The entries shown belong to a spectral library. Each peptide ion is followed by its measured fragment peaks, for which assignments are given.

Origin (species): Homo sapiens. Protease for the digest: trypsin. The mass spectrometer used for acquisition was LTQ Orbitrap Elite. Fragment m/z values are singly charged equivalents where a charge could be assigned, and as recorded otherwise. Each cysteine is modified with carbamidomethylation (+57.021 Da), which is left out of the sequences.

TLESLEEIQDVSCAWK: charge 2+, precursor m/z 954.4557
130.09 7 y1-NH3
147.11 14 y1
159.09 6 immonium W
187.14 77 a2
199.07 5 int. ES-H2O
215.14 58 b2
217.08 5 int. ES
243.13 10 int. LE
259.09 5 int. EE
284.16 6
312.16 13 int. LES-H2O
326.17 7 b3-H2O
330.17 10 int. LES
333.19 20 y2
344.18 25 b3
372.18 7 int. LEE
379.23 4
395.19 8
397.24 8
404.23 13 y3
413.20 27 b4-H2O
431.21 23 b4
441.20 7
459.21 12 int. ESLE
498.29 9
508.28 11
516.30 10 a5
526.29 23 b5-H2O
542.24 7
544.30 12 b5
564.26 23 y4
570.24 6
572.30 5
588.25 7
637.32 8
651.29 66 y5
655.33 19 b6-H2O
673.34 15 b6
683.33 4
701.34 4
750.36 28 y6
766.36 5
774.38 4
784.37 19 b7-H2O
802.38 23 b7
865.39 55 y7
897.45 8 b8-H2O
915.47 10 b8
976.42 26 y8-NH3
993.45 95 y8
1106.53 72 y9
1125.10 5
1218.55 6 y10-NH3
1235.57 79 y10
1346.60 10 y11-H2O
1364.61 100 y11
1477.70 26 y12
1564.73 40 y13
1693.79 8 y14
1821.97 6
1889.89 4
1907.92 7
2007.05 7
2120.13 13
Confidence in the match: 99%

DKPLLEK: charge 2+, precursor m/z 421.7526
129.10 69 y1-H2O
130.09 5 y1-NH3
139.09 1
147.11 10 y1
183.15 3 int. PL-CO
184.11 8
198.12 4
208.11 1
209.09 16
211.14 8 int. PL
217.14 3
226.12 29 b2-H2O
227.10 3
240.13 2
243.13 1 int. LE
244.13 9 b2
258.15 3 y2-H2O
276.16 6 y2
279.13 3
324.23 7 int. PLL
389.24 10 y3
404.23 1
425.28 2
453.27 11 int. PLLE
471.28 1
502.32 5 y4
567.35 1 b5
581.37 4 y5-H2O
599.38 100 y5
696.40 1
710.44 5 y6-NH3
727.47 13 y6
737.46 3
824.49 10
Confidence in the match: 99%